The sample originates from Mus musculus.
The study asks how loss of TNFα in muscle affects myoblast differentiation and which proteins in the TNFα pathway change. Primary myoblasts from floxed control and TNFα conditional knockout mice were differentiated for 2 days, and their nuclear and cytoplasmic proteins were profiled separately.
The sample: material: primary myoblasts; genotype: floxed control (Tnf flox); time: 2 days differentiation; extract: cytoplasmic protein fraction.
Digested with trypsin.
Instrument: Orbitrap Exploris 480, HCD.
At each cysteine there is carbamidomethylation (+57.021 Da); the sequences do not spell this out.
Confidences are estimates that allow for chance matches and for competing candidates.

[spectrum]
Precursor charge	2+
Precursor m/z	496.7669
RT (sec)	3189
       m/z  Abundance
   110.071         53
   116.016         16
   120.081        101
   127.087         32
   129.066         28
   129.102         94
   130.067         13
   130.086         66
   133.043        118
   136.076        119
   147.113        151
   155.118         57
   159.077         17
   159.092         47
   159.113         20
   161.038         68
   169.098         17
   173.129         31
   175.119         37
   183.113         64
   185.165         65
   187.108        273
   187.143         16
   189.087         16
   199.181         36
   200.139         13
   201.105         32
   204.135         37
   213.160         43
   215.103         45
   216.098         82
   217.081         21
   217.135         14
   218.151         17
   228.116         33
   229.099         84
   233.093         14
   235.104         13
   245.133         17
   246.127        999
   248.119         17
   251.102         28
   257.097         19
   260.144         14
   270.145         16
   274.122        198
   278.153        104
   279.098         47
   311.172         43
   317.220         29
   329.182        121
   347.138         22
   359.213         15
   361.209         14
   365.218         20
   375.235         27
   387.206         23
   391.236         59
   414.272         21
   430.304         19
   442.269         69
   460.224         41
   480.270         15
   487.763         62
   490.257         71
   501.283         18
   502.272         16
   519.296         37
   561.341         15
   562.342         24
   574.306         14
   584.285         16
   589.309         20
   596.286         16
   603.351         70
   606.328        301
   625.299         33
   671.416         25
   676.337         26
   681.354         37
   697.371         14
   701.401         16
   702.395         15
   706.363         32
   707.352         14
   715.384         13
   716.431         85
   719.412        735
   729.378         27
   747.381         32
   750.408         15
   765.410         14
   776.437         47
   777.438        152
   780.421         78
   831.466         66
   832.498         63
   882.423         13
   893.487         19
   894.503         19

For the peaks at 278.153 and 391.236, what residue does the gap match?
The step is 113.083; leucine or isoleucine (L/I) has residue mass 113.084 and matches it.

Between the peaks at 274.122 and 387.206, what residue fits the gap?
Subtraction gives 113.084, which matches the residue mass of leucine or isoleucine (L/I) (113.084).

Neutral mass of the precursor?
That works out to 991.519 Da: (m/z − 1.00728) × 2.

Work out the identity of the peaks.
- y1-H2O, 129.10
- y1-NH3, 130.09
- a1, 133.04
- y1, 147.11
- int(SQ), 216.10
- int(LM-CO), 217.14
- int(LM), 245.13
- a2, 246.13
- y2-H2O, 260.14
- b2, 274.12
- y2, 278.15
- int(ISQ-H2O), 311.17
- int(ISQ), 329.18
- a3, 359.21
- b3, 387.21
- y3, 391.24
- int(IISQ), 442.27
- int(SQLM), 460.22
- parent-H2O++, 487.76
- y4-H2O, 501.28
- y4-NH3, 502.27
- y4, 519.30
- b5-H2O, 584.29
- y5, 606.33
- b6-H2O, 697.37
- y6-H2O, 701.40
- b6, 715.38
- y6, 719.41
- y7, 832.50

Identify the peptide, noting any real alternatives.
CIISQLMK (99%)
Probably co-isolated: DVSQMLLGK, charge 2, m/z 495.77; its peaks: y2 204.14, b2 215.10, y3 317.22, y4 430.30, y5 561.34, y7 776.44